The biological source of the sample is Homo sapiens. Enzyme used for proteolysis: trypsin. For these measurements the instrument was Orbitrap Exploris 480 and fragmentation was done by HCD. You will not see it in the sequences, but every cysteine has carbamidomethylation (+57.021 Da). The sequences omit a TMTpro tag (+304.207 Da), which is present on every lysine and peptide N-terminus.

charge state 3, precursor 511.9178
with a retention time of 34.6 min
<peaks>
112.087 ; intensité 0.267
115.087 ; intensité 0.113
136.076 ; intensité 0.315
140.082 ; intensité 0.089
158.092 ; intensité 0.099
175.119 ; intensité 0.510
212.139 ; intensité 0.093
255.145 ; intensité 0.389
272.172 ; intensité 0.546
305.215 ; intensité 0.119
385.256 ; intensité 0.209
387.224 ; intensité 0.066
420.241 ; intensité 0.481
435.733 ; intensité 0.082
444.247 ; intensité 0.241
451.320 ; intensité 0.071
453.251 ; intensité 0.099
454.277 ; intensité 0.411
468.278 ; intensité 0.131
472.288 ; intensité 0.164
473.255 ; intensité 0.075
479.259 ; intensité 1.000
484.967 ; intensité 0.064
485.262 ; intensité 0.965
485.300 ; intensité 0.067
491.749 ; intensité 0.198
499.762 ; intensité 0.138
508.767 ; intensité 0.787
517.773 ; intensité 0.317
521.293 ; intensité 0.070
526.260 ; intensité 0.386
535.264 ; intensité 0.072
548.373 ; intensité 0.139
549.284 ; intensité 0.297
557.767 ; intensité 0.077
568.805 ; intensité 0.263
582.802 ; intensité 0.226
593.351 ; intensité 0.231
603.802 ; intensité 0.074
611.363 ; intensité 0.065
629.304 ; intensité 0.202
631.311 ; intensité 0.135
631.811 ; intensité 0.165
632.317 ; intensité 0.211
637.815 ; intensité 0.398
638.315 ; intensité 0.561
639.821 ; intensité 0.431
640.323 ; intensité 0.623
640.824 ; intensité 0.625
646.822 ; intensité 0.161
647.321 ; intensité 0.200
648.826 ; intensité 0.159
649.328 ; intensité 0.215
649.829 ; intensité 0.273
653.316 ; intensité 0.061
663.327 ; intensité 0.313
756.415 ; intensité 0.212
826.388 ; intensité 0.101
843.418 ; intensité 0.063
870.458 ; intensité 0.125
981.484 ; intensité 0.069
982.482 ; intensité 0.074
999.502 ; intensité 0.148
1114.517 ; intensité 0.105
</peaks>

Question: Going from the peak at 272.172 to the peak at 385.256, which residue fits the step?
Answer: The observed gap, 113.084, agrees with the residue mass of leucine or isoleucine (L/I), 113.084.

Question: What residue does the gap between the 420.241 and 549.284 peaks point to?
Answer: The two peaks differ by 129.043; this matches glutamate (E), residue mass 129.043.

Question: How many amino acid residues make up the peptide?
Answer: Peptide length = 9 residues.

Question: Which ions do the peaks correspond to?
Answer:
175.119: y1+
272.172: y2+
385.256: y3+
420.241: b1+
549.284: b2+
663.327: b3+
826.388: b4+
491.749: b5++
158.092: y1-NH3+
255.145: y2-NH3+
454.277: y4-H3PO4+
387.224: y6-H3PO4++
444.247: y7-H3PO4++
508.767: y8-H3PO4++
526.260: b6-H3PO4++
582.802: b7-H3PO4++
521.293: a2+
479.259: parent-H3PO4+++
112.087: imm. R-NH3
136.076: imm. Y
305.215: tag ion

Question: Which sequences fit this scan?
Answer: DENYRS[Phospho]LPR
Match probability: 0.99

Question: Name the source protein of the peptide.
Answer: Partitioning defective 3 homolog (PARD3, Q8TEW0), residues 196 to 204.